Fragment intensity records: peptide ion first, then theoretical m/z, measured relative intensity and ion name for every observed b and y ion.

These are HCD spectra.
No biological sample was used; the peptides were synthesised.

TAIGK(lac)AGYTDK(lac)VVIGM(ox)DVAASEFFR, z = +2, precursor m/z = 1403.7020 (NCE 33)
173.092 156 b2
175.119 362 y1
286.176 97 b3
322.187 137 y2
469.256 298 y3
543.314 195 b5
598.298 159 y4
614.351 161 b6
685.330 393 y5
756.367 430 y6
827.405 521 y7
926.473 640 y8
1041.500 409 y9
1188.535 111 y10
1245.557 999 y11
1358.641 464 y12
1457.709 500 y13
1556.778 151 y14
1756.894 125 y15

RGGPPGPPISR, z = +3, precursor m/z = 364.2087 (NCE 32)
175.119 561 y1
184.606 65 b4^2+
214.130 19 b2
233.132 20 b5^2+
236.648 69 y4^2+
261.643 34 b6^2+
262.151 33 y2
271.151 251 b3
285.174 196 y5^2+
362.211 7 y7^2+
368.204 73 b4
375.235 305 y3
415.238 6 b9^2+
458.754 6 b10^2+
465.257 12 b5
472.288 999 y4
522.278 959 b6
569.341 190 y5
626.362 162 y6
723.415 34 y7

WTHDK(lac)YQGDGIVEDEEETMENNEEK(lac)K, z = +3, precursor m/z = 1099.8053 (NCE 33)
147.113 300 y1
347.229 927 y2
476.271 440 y3
540.220 252 b4
605.314 290 y4
719.357 549 y5
740.336 509 b5
833.400 899 y6
903.400 499 b6
962.443 719 y7
1031.458 434 b7
1093.483 886 y8
1194.531 784 y9
1203.506 456 b9
1260.528 999 b10
1323.573 450 y10
1373.612 856 b11
1452.616 425 y11

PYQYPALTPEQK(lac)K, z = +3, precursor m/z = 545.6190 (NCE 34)
147.113 263 y1
261.123 229 b2
347.229 237 y2
351.195 669 y5^2+
389.182 527 b3
401.719 83 y6^2+
458.261 145 y7^2+
475.287 156 y3
552.245 455 b4
604.330 222 y4
649.298 104 b5
701.383 999 y5
720.335 413 b6
802.430 235 y6
833.419 182 b7

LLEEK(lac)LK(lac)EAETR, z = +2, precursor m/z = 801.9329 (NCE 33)
175.119 144 y1
227.175 71 b2
276.167 387 y2
403.206 11 y6^2+
405.209 217 y3
459.748 19 y7^2+
476.246 428 y4
559.806 74 y8^2+
605.289 583 y5
805.405 999 y6
918.489 735 y7
1118.605 418 y8

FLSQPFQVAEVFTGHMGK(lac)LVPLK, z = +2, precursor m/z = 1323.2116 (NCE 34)
147.113 211 y1
260.197 172 y2
261.160 547 b2
348.192 137 b3
357.250 999 y3
456.318 166 y4
476.250 117 b4
569.402 55 y5
573.303 24 b5
720.372 25 b6
769.518 59 y6
826.540 145 y7
848.430 30 b7
947.499 29 b8
957.580 142 y8
1085.590 89 y19^2+
1094.639 97 y9
1147.578 28 b10
1151.661 174 y10
1252.708 163 y11
1399.777 336 y12
1498.845 185 y13
1627.888 145 y14
1688.843 43 b15
1698.925 390 y15
1797.993 133 y16
1926.052 38 y17

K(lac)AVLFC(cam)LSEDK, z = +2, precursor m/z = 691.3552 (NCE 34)
147.113 76 y1
262.140 163 y2
272.160 780 b2
371.229 999 b3
391.182 77 y3
449.702 177 y7^2+
478.214 385 y4
484.313 52 b4
591.298 243 y5
631.381 16 b5